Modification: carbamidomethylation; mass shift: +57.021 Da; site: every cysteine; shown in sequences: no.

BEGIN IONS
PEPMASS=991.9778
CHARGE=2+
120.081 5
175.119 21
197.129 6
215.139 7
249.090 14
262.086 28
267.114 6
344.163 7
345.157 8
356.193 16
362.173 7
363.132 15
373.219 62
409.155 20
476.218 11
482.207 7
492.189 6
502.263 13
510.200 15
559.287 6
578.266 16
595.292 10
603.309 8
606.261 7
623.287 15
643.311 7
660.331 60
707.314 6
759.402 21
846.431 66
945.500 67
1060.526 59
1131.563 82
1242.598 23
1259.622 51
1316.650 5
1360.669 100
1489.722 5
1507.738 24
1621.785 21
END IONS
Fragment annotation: 175.119 y1, 373.219 y3, 502.263 y4, 603.309 y5, 660.331 y6, 759.402 y7, 846.431 y8, 945.500 y9, 1060.526 y10, 1131.563 y11, 1259.622 y12, 1360.669 y13, 1507.738 y14, 1621.785 y15, 215.139 b2, 362.173 b3, 476.218 b4, 623.287 b5, 356.193 y3-NH3, 1242.598 y12-NH3, 1489.722 y14-H2O, 197.129 b2-H2O, 344.163 b3-H2O, 559.287 b5-CH4SO, 606.261 b5-NH3, 1316.650 b13-CH4SO, 595.292 a5, 249.090 TM(+15.99) internal, 262.086 M(+15.99)N internal, 363.132 TM(+15.99)N internal, 409.155 M(+15.99)NF internal, 510.200 TM(+15.99)NF internal, 120.081 imm. F
First choice: LTM(+15.99)NFTQADVSVGTEPTR
Reliability: 0.99
Molecular formula: C83H135N23O31S; Precursor neutral mass: 1981.941 Da; Stretches of unproven order: L1-T2, P16-T17

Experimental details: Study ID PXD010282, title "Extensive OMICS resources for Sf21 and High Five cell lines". Organisms in this study: Spodoptera frugiperda and Trichoplusia ni. The sample: strain: Sf21; material: cells; extract: tryptic peptides, high pH reversed-phase prefractionated; method: MaxQuant Andromeda peak list, HCD FTMS. Proteins were digested with trypsin. Note that fragments of known charge are reported as if singly charged.